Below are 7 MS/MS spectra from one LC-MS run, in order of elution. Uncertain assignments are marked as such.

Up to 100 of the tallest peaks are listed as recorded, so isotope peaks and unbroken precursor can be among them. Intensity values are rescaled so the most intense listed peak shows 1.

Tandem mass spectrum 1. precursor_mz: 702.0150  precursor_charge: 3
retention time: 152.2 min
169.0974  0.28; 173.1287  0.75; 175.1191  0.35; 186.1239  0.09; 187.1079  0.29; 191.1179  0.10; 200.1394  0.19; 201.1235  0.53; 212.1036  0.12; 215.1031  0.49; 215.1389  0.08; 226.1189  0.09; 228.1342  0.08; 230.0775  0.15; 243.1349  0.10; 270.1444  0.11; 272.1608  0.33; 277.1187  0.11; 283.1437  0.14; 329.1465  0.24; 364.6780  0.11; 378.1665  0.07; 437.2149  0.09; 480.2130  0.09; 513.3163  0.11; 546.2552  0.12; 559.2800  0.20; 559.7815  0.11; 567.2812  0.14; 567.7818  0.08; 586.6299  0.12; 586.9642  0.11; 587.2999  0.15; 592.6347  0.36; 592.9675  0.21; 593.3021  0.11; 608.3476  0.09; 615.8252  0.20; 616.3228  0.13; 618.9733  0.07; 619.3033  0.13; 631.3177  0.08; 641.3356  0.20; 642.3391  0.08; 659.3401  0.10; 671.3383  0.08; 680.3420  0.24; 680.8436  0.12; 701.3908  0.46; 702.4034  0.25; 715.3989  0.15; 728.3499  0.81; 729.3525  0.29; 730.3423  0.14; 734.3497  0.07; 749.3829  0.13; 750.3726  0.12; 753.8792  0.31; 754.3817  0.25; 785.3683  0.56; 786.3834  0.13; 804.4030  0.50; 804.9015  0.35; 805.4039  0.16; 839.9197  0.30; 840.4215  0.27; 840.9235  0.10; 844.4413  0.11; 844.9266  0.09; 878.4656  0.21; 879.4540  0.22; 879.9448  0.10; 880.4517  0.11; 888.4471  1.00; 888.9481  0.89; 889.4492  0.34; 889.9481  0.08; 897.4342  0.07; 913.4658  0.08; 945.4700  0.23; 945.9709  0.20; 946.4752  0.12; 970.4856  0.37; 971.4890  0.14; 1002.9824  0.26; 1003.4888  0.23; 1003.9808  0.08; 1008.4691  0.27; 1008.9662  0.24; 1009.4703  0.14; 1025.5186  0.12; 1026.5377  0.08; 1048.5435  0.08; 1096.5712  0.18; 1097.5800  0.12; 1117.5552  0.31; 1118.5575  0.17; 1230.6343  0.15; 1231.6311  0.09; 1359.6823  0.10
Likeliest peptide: VDNPATFELFGK(cam)PGHFDR (60%); else VDNPATFELFGKPGH(cam)FDR (15%); else anything else (25%)
The site of the modification is ambiguous.
Identified fragments (best match):
169.0974,internal PA
175.1191,y1
187.1079,a2
212.1036,internal NP
215.1031,b2
215.1389,internal EL-CO
230.0775,internal DN
243.1349,internal EL
270.1444,internal PAT
277.1187,internal FE
329.1465,b3
364.6780,y6++
378.1665,internal TFE
437.2149,y3
480.2130,b5-NH3
546.2552,internal PATFE
559.2800,y9++
559.7815,y9++ iso1
592.6347,y15+++
592.9675,y15+++ iso1
593.3021,y15+++ iso2
615.8252,y10++
616.3228,y10++ iso1
659.3401,internal PATFEL
671.3383,y11-H2O++
680.3420,y11++
680.8436,y11++ iso1
728.3499,y6
729.3525,y6 iso1
753.8792,y12++
754.3817,y12++ iso1
804.4030,y13++
804.9015,y13++ iso1
805.4039,y13++ iso2
839.9197,y14++
840.4215,y14++ iso1
840.9235,y14++ iso2
888.4471,y15++
888.9481,y15++ iso1
889.4492,y15++ iso2
889.9481,y15++ iso3
913.4658,y7
945.4700,y16++
945.9709,y16++ iso1
946.4752,y16++ iso2
970.4856,y8
971.4890,y8 iso1
1002.9824,y17++
1003.4888,y17++ iso1
1117.5552,y9
1118.5575,y9 iso1
1230.6343,y10
1231.6311,y10 iso1
1359.6823,y11

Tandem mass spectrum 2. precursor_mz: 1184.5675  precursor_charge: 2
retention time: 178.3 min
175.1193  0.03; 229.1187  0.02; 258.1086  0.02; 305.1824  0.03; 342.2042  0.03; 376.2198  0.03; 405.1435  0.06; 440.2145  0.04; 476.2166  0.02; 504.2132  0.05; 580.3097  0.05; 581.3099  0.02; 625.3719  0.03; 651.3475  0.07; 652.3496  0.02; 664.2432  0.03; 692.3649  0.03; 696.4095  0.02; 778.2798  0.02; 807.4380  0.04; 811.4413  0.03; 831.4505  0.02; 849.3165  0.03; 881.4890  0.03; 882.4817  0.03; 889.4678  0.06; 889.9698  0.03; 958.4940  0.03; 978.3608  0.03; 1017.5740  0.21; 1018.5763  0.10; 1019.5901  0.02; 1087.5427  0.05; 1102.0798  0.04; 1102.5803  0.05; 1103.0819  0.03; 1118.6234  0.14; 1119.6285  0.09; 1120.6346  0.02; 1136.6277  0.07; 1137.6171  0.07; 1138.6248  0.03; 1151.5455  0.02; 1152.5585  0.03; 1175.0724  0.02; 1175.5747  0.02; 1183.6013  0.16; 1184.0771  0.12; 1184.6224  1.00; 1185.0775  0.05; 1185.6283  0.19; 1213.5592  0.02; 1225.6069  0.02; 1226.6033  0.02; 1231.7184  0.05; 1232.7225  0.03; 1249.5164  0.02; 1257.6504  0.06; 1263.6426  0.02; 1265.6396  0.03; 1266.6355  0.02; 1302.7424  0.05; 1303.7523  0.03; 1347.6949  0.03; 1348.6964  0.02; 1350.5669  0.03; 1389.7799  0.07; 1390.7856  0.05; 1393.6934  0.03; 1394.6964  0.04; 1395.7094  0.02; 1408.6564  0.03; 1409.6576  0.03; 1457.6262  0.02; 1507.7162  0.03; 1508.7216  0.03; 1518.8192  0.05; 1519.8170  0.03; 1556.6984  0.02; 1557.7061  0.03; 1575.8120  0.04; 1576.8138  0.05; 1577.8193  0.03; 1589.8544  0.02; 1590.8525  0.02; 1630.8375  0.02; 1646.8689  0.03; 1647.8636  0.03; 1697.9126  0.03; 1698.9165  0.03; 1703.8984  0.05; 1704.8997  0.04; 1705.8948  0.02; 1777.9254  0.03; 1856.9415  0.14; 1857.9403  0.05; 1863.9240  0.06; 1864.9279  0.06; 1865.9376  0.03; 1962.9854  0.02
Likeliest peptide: ADAM(ox)VC(cam)GGAESAITPLGVAGFASAK as its M+1 isotope (99%)
Identified fragments:
258.1086,b3
305.1824,y3
376.2198,y4
405.1435,b4
440.2145,b5-CH4SO
476.2166,a5
504.2132,b5
580.3097,y6
581.3099,y6 iso1
651.3475,y7
652.3496,y7 iso1
664.2432,b6
778.2798,b8
807.4380,y9
849.3165,b9
978.3608,b10
1017.5740,y11
1018.5763,y11 iso1
1118.6234,y12
1119.6285,y12 iso1
1120.6346,y12 iso2
1175.0724,parent-H2O++
1175.5747,parent-H2O++ iso1
1184.0771,parent++
1249.5164,b13
1302.7424,y14
1303.7523,y14 iso1
1350.5669,b14
1389.7799,y15
1390.7856,y15 iso1
1518.8192,y16
1519.8170,y16 iso1
1589.8544,y17
1590.8525,y17 iso1
1646.8689,y18
1647.8636,y18 iso1
1703.8984,y19
1704.8997,y19 iso1
1705.8948,y19 iso2
1863.9240,y20
1864.9279,y20 iso1
1865.9376,y20 iso2
1962.9854,y21

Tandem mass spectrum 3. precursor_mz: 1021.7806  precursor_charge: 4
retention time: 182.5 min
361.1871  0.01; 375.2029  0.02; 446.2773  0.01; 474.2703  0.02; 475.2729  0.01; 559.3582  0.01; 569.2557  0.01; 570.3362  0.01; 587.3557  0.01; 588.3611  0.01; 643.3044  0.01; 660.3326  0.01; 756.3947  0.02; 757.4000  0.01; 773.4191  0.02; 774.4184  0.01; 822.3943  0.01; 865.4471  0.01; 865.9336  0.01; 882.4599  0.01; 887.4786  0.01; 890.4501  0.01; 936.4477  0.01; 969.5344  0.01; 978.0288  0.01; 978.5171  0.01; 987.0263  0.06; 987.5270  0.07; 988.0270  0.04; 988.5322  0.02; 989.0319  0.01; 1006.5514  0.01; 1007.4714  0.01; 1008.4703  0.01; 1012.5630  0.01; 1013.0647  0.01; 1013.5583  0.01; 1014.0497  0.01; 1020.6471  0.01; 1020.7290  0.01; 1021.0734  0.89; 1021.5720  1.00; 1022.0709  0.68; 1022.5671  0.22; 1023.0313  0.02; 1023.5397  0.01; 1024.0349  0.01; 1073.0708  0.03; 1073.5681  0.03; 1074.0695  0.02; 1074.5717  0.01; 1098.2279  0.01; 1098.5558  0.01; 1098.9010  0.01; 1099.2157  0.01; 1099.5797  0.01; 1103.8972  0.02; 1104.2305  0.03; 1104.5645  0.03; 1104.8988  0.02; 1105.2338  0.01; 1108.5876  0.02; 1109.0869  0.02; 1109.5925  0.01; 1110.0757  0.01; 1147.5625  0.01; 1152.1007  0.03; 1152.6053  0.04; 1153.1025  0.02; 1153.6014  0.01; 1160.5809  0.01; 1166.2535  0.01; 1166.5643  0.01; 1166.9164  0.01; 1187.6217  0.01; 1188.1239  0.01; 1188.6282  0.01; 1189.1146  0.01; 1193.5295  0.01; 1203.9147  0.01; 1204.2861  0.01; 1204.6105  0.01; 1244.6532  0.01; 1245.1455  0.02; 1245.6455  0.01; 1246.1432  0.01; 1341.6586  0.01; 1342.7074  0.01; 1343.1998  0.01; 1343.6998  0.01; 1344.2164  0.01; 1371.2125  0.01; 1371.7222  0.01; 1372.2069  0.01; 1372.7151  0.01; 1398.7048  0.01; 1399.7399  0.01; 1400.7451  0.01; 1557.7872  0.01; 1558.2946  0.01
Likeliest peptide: IFNVLGEPVDEQGPVNASATAPIH(ox)RDAPNLTELETKPK (15%); else IFNVLGEPVDEQGPVNASATAP(ox)IHRDAPNLTELETKPK (10%); else IFNVLGEPVDEQGPVNASATAPIHRDAP(ox)NLTELETKPK (10%); else anything else (65%)
The site of the modification is ambiguous.
Identified fragments (best match):
361.1871,internal FNV
375.2029,b3
446.2773,a4
474.2703,b4
475.2729,b4 iso1
559.3582,a5
569.2557,internal PVDEQ
570.3362,b5-NH3
587.3557,b5
588.3611,b5 iso1
756.3947,b7-NH3
757.4000,b7-NH3 iso1
773.4191,b7
774.4184,b7 iso1
969.5344,b9
1147.5625,y32+++
1204.2861,y34+++
1204.6105,y34+++ iso1
1341.6586,b12
1372.2069,y26++
1372.7151,y26++ iso1
1398.7048,b13

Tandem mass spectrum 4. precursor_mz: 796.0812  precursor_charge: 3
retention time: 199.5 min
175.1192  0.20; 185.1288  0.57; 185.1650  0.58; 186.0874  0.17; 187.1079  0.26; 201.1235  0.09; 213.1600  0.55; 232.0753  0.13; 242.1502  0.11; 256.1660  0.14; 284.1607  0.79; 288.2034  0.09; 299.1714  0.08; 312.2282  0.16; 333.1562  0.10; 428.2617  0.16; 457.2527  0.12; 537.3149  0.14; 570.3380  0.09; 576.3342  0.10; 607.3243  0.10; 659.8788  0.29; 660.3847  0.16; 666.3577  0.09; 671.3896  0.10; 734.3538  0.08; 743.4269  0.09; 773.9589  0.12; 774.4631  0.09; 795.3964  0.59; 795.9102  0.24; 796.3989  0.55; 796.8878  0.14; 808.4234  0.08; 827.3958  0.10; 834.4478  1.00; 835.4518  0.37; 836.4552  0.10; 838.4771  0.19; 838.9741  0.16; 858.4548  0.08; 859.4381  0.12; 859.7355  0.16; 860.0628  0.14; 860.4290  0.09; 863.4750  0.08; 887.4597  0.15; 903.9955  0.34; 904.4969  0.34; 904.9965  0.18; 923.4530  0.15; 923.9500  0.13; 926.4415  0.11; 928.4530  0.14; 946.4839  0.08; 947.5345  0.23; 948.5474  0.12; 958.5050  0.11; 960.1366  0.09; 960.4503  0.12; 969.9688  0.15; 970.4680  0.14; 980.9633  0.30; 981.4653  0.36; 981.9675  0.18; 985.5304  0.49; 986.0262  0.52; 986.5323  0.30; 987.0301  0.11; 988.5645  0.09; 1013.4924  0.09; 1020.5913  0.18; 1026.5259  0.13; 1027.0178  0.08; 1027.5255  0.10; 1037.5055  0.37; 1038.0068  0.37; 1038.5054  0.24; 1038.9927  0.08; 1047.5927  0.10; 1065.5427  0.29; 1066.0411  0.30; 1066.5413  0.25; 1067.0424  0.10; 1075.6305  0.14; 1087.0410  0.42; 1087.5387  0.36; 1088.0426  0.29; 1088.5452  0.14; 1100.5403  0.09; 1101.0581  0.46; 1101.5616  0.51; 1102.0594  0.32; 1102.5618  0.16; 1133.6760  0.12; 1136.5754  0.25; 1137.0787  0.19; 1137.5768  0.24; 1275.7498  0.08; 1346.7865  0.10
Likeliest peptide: LAAC(cam)YMESLASLKIPATGYGIR as its M+1 isotope (99%)
Identified fragments:
175.1192,y1
185.1288,b2
256.1660,b3
288.2034,y2
666.3577,y6
773.9589,y15++
774.4631,y15++ iso1
834.4478,y8
835.4518,y8 iso1
836.4552,y8 iso2
838.4771,y16++
838.9741,y16++ iso1
903.9955,y17++
904.4969,y17++ iso1
904.9965,y17++ iso2
947.5345,y9
985.5304,y18++
986.0262,y18++ iso1
986.5323,y18++ iso2
987.0301,y18++ iso3
1065.5427,y19++
1066.0411,y19++ iso1
1066.5413,y19++ iso2
1067.0424,y19++ iso3
1075.6305,y10
1101.0581,y20++
1101.5616,y20++ iso1
1102.0594,y20++ iso2
1102.5618,y20++ iso3
1136.5754,y21++
1137.0787,y21++ iso1
1137.5768,y21++ iso2
1275.7498,y12
1346.7865,y13

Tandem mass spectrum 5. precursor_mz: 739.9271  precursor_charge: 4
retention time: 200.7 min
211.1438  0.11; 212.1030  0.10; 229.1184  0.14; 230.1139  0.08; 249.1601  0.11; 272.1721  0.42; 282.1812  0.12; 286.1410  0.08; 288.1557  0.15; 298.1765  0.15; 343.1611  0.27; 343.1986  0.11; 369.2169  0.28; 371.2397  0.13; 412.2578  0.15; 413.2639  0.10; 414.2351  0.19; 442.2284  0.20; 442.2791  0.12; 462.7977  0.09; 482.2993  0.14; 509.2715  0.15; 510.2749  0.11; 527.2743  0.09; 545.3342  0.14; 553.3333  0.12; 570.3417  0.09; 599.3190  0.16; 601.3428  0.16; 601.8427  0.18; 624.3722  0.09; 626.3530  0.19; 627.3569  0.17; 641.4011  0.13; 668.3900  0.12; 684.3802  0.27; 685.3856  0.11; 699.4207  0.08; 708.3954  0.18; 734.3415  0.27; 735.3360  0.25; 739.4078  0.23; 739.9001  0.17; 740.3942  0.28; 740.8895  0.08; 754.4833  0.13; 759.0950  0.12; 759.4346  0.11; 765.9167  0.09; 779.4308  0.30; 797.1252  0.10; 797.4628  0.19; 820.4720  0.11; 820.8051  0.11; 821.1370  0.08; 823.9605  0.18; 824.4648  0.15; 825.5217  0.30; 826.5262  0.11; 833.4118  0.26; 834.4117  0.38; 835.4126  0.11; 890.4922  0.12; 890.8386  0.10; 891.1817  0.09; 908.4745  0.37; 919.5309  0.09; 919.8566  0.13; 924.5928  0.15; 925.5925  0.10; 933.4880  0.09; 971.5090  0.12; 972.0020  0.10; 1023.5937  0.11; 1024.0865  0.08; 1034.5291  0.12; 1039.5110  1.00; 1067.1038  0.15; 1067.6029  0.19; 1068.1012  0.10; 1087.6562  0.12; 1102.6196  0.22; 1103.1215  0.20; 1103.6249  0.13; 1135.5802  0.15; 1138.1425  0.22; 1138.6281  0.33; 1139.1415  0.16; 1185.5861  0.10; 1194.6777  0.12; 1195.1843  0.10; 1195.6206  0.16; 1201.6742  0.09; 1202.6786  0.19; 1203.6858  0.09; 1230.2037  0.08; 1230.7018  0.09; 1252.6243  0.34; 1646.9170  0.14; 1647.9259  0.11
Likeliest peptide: TVSPLALAASSAIKPVTFN(deam)YVALTKPAPK (99%)
Identified fragments:
212.1030,internal AAS-H2O
230.1139,internal AAS
282.1812,internal PLA
288.1557,b3
298.1765,y3-NH3
343.1986,internal LAAS
369.2169,internal SPLA
412.2578,y4
462.7977,y9++
601.8427,y11++
624.3722,y6-NH3
641.4011,y6
754.4833,y7
759.0950,y22+++
759.4346,y22+++ iso1
820.4720,y24+++
820.8051,y24+++ iso1
821.1370,y24+++ iso2
823.9605,y15++
824.4648,y15++ iso1
825.5217,y8
826.5262,y8 iso1
919.5309,y27+++
924.5928,y9
925.5925,y9 iso1
1023.5937,y19++
1024.0865,y19++ iso1
1067.1038,y20++
1067.6029,y20++ iso1
1068.1012,y20++ iso2
1087.6562,y10
1102.6196,y21++
1103.1215,y21++ iso1
1103.6249,y21++ iso2
1138.1425,y22++
1194.6777,y23++
1195.1843,y23++ iso1
1202.6786,y11
1203.6858,y11 iso1
1230.2037,y24++
1230.7018,y24++ iso1
1646.9170,y15
1647.9259,y15 iso1

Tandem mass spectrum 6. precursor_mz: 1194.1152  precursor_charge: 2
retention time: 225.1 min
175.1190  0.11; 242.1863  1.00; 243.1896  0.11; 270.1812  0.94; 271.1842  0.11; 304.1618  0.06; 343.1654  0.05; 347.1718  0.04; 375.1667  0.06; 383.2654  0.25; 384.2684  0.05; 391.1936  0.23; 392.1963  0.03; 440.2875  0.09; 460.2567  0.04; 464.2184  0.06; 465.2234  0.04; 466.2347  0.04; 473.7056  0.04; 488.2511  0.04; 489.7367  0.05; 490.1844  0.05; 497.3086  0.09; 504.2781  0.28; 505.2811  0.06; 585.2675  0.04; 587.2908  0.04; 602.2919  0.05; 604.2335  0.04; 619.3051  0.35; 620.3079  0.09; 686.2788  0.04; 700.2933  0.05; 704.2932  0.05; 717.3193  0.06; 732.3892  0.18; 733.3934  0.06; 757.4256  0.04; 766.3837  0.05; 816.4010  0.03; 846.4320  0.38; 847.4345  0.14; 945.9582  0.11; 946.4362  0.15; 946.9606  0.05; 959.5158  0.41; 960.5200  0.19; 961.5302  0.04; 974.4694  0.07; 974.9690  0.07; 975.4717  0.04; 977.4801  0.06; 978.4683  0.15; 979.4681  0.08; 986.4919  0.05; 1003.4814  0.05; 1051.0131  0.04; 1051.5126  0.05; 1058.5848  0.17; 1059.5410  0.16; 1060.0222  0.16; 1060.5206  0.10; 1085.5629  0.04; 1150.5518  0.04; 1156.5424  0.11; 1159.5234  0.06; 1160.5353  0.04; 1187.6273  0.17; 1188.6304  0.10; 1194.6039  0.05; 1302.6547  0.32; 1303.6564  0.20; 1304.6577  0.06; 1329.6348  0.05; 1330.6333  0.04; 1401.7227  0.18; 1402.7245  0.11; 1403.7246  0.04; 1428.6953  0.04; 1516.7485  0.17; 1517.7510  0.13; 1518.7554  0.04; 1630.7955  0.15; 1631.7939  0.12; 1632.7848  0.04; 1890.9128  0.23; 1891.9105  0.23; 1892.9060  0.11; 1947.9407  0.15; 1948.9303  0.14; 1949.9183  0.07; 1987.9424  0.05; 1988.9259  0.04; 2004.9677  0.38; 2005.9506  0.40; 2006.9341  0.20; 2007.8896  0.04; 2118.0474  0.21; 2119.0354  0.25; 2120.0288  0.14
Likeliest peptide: (cam)-IVLGGPYNDVDEVLNLDLSER (45%); else anything else (55%)
Identified fragments:
175.1190,y1
242.1863,a2
243.1896,a2 iso1
270.1812,b2
271.1842,b2 iso1
304.1618,y2
375.1667,internal PYN
383.2654,b3
384.2684,b3 iso1
391.1936,y3
392.1963,y3 iso1
440.2875,b4
497.3086,b5
504.2781,y4
505.2811,y4 iso1
619.3051,y5
620.3079,y5 iso1
704.2932,internal PYNDVD
732.3892,y6
733.3934,y6 iso1
757.4256,b7
846.4320,y7
847.4345,y7 iso1
945.9582,y16++
959.5158,y8
960.5200,y8 iso1
961.5302,y8 iso2
974.4694,y17++
974.9690,y17++ iso1
975.4717,y17++ iso2
986.4919,b9
1058.5848,y9
1085.5629,b10
1187.6273,y10
1188.6304,y10 iso1
1302.6547,y11
1303.6564,y11 iso1
1304.6577,y11 iso2
1329.6348,b12
1330.6333,b12 iso1
1401.7227,y12
1402.7245,y12 iso1
1403.7246,y12 iso2
1428.6953,b13
1516.7485,y13
1517.7510,y13 iso1
1518.7554,y13 iso2
1630.7955,y14
1631.7939,y14 iso1
1632.7848,y14 iso2
1890.9128,y16
1891.9105,y16 iso1
1892.9060,y16 iso2
1947.9407,y17
1948.9303,y17 iso1
1949.9183,y17 iso2
1987.9424,y18-NH3
2004.9677,y18
2118.0474,y19
2119.0354,y19 iso1
2120.0288,y19 iso2

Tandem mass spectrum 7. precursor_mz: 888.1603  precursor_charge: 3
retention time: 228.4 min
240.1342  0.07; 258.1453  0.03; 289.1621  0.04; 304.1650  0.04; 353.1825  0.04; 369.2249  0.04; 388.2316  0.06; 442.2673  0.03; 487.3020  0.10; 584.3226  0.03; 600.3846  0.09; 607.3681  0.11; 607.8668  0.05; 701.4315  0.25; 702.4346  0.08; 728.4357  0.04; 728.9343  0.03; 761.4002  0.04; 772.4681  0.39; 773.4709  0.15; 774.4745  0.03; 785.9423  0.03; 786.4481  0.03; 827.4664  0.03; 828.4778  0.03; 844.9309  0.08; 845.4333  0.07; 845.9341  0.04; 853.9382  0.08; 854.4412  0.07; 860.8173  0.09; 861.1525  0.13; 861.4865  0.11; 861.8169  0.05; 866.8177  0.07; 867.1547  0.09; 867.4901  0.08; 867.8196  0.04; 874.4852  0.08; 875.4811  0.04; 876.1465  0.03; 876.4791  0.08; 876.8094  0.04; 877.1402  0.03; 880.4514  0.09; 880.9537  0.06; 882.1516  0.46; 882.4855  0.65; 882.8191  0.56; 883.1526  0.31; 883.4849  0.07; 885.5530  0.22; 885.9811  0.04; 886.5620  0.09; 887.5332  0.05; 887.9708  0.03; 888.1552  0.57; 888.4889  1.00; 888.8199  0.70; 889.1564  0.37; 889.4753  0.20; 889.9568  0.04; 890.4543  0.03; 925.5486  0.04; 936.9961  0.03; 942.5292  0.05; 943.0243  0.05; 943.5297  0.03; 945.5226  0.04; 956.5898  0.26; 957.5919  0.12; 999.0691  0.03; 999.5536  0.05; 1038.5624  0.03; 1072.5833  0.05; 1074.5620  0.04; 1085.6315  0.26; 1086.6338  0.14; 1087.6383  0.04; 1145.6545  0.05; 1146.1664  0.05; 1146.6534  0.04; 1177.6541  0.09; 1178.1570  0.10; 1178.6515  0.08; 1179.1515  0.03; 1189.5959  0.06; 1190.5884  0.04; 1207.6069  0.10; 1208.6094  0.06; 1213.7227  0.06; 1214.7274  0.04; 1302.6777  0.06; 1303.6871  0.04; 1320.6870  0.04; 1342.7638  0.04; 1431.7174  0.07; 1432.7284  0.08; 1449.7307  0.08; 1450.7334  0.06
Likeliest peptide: no confident match

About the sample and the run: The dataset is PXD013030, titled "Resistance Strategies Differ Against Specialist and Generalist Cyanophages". Recorded for this sample: organism: Synechococcus; treatment: cyanophage infection. Protein digestion was performed with trypsin. Precursors were fragmented using HCD; instrument: Q Exactive.